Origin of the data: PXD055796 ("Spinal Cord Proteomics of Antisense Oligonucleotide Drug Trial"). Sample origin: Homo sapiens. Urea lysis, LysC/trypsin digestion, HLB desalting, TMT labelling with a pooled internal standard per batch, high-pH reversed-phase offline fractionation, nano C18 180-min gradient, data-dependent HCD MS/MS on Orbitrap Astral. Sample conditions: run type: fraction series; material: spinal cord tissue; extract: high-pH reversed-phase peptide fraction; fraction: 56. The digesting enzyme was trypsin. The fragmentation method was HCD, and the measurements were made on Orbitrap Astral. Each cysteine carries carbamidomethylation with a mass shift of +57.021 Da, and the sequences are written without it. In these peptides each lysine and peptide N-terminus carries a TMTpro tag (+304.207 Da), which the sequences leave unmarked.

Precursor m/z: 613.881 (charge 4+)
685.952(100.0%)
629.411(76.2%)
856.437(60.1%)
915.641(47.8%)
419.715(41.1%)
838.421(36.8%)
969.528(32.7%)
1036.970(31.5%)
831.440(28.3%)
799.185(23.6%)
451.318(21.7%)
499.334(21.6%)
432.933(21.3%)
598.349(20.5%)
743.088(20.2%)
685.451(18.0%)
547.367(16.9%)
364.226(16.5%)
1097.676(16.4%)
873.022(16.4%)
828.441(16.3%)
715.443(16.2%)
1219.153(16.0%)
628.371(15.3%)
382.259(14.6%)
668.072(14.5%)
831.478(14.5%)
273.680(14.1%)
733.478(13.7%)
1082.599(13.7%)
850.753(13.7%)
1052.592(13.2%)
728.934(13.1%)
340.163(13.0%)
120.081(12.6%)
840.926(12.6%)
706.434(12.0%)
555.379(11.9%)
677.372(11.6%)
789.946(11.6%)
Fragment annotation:
120.081	F immonium
451.318	y1
499.334	y3 2+
547.367	y4-NH3 2+
629.411	y5 2+
685.952	y6 2+
828.441	a5
838.421	b5-H2O
856.437	b5
1082.599	b7
Leading candidate: FTDTSIILFLNKK
Match confidence: 0.99
Modifications: only the fixed ones; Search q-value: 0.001; Neutral mass: 2451.495 Da; Specificity: one end was not made by the enzyme; Order not fixed by the main ion series: F1-S5, F9-L10, N11-K12